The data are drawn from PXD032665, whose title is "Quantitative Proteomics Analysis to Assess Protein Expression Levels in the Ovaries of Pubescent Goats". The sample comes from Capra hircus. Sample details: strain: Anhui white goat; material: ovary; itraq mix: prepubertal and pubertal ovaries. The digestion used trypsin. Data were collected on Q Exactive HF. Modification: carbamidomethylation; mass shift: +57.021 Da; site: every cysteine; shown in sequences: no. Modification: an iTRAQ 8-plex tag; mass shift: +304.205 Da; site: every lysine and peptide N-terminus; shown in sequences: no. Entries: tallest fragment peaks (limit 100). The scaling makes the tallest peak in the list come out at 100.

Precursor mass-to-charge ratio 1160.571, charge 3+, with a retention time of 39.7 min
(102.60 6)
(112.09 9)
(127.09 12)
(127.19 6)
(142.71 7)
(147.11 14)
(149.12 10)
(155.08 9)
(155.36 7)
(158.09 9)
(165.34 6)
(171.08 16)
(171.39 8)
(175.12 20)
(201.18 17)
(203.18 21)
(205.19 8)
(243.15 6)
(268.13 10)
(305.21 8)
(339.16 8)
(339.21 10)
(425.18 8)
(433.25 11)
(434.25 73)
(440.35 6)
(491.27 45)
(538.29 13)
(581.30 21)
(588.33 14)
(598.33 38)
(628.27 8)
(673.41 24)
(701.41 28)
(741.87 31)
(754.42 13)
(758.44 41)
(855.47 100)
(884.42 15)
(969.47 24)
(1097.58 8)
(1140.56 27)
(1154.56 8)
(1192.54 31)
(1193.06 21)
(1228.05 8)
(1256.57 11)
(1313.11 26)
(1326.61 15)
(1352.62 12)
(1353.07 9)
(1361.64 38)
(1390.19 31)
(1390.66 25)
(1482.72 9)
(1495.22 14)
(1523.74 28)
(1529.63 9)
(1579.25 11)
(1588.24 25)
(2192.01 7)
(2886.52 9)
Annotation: 175.12: y1+, 243.15: y5++, 598.33: y6+, 754.42: y8+, 1140.56: y12+, 1326.61: y14+, 1482.72: y15+, 741.87: y15++, 884.42: y18++, 969.47: y20++, 1192.54: y24++, 1256.57: y26++, 1361.64: y28++, 1495.22: y31++, 1523.74: y32++, 434.25: b1+, 491.27: b2+, 588.33: b3+, 701.41: b4+, 758.44: b5+, 855.47: b6+, 1313.11: b24++, 158.09: y1-NH3+, 581.30: y6-NH3+, 1352.62: y28-H2O++, 1154.56: parent-H2O+++, 127.09: internal GP-CO, 155.08: internal GP, 171.08: internal P[Oxidation]G, 268.13: internal GPP[Oxidation], 112.09: imm. R-NH3
Candidate sequences: {"EGPLGPP[Oxidation]GAP[Oxidation]GFEGLP[Oxidation]GDRGEP[Oxidation]GDTGVP[Oxidation]GPVGR": "65%"}
Observed mass: 3478.691 Da